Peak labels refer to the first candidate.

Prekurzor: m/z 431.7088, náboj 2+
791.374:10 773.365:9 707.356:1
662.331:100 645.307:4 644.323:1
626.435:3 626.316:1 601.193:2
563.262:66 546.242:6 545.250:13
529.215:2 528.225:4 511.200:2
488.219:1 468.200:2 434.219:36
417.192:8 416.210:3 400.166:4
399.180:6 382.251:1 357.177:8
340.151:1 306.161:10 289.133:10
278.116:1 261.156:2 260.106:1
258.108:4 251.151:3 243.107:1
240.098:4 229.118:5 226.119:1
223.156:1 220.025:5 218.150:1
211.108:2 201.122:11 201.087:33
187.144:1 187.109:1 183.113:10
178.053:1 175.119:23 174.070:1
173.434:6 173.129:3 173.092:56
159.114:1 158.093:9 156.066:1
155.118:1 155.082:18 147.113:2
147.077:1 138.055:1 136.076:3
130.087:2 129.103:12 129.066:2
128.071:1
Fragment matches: 175.119 [y1 +R], 306.161 [y2 +M], 434.219 [y3 +Q], 563.262 [y4 +E], 662.331 [y5 +V], 791.374 [y6 +E], 201.087 [b2 +AE], 158.093 [y1-NH3], 289.133 [y2-NH3], 416.210 [y3-H2O], 417.192 [y3-NH3], 545.250 [y4-H2O], 644.323 [y5-H2O], 645.307 [y5-NH3], 773.365 [y6-H2O], 173.092 [a2], 201.122 [internal EV-CO], 211.108 [internal EV-H2O], 229.118 [internal EV], 240.098 [internal EQ-H2O], 258.108 [internal EQ], 260.106 [internal QM], 357.177 [internal VEQ], 488.219 [internal VEQM]
Ranking:
1. AEVEQMR: 99%
Chemical formula: C34H59N11O13S
Bonds covered: 6 of 6
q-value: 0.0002
From protein: Centrosomal protein of 72 kDa (Cep72, Q9D3R3)
Residues: 614-620
Organism: Mus musculus
Neutral mass: 861.403 Da

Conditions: The biological material was derived from Mus musculus. Experimental condition: material: testis lysate; treatment: SLX/SLXL1 antibody immunoprecipitation. Proteins were subjected to digestion with trypsin. The spectra were recorded with HCD fragmentation.